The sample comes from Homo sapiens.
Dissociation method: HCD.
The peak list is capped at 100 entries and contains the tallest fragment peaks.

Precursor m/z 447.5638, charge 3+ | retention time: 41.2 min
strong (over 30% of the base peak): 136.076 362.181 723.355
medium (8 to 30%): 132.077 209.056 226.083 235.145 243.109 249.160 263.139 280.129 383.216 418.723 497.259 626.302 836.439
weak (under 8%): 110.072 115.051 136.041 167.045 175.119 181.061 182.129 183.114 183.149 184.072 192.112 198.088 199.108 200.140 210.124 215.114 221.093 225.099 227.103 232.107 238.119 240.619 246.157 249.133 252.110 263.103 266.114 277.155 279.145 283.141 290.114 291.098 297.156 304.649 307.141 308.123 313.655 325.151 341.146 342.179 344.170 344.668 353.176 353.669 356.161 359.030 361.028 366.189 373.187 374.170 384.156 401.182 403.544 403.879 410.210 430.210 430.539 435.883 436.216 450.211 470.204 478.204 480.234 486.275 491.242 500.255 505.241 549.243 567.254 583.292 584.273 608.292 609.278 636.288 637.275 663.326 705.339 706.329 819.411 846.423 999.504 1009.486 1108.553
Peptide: NQVYLPENHAR - 0.99
Modified residues: none
Theoretical neutral mass: 1339.6633 Da
Mass error: +4.7 ppm
Share of listed intensity explained: 76%
From protein: 1-aminocyclopropane-1-carboxylate synthase-like protein 1 (ACCS, Q96QU6)
Protein positions: 374-384
Protein's organism: Homo sapiens
Neutral mass: 1339.670 Da
Residues whose order the peaks leave open: N1-Q2
Labelled peaks: y1 175.119 | y2 246.157 | y3 383.216 | y3^2 192.112 | y4 497.259 | y4^2 249.133 | y5 626.302 | y5^2 313.655 | y6 723.355 | y6^2 362.181 | y7 836.439 | y7^2 418.723 | y8 999.504 | y8^2 500.255 | b2 243.109 | b3 342.179 | b4 505.241 | y3-17 366.189 | y4-17 480.234 | y4-17^2 240.619 | y5-18 608.292 | y5-17 609.278 | y5-18^2 304.649 | y6-18 705.339 | y6-17 706.329 | y6-18^2 353.176 | y6-17^2 353.669 | y7-17 819.411 | y7-17^2 410.210 | b2-18 225.099 | b2-17 226.083 | b3-17 325.151 | a2 215.114 | internal-PE-28 199.108 | internal-PE 227.103 | internal-VY-28 235.145 | internal-YL-28 249.160 | internal-NH 252.110 | internal-VY 263.139 | internal-YL 277.155 | internal-PEN 341.146 | internal-PENH 478.204 | internal-PENHA 549.243 | imm. H 110.072 | imm. Y 136.076